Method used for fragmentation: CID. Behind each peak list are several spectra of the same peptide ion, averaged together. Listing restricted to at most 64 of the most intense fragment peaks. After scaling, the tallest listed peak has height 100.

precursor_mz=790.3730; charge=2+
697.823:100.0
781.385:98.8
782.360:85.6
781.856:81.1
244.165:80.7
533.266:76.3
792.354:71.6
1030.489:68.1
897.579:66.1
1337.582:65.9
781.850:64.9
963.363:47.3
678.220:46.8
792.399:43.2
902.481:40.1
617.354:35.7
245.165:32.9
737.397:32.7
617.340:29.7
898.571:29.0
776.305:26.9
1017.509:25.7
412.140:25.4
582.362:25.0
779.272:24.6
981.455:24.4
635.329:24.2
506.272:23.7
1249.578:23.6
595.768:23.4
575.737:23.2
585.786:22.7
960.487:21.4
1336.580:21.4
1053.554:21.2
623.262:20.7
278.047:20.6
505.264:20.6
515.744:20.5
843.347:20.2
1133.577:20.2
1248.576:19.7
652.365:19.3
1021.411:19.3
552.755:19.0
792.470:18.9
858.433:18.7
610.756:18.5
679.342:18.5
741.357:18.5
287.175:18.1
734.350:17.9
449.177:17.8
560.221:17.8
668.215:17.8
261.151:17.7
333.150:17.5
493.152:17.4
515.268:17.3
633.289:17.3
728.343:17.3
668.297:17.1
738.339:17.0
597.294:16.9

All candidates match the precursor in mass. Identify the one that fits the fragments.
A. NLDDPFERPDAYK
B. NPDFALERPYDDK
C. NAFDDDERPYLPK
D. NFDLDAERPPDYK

The answer is C. How many b and y ions does each candidate match? 0 for A, 0 for B, 9 for C and 0 for D.

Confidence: 99%
Annotated peaks: y11(2+) 697.82, precursor-18(2+) 781.39, precursor-17(2+) 13C 782.36, precursor-17(2+) 781.86, y2 244.17, b8 963.36, b6 678.22, y7 902.48, y5 617.35, y2 13C 245.17, y8 1017.51, b11 1336.58, b3 333.15, internal FDDD 493.15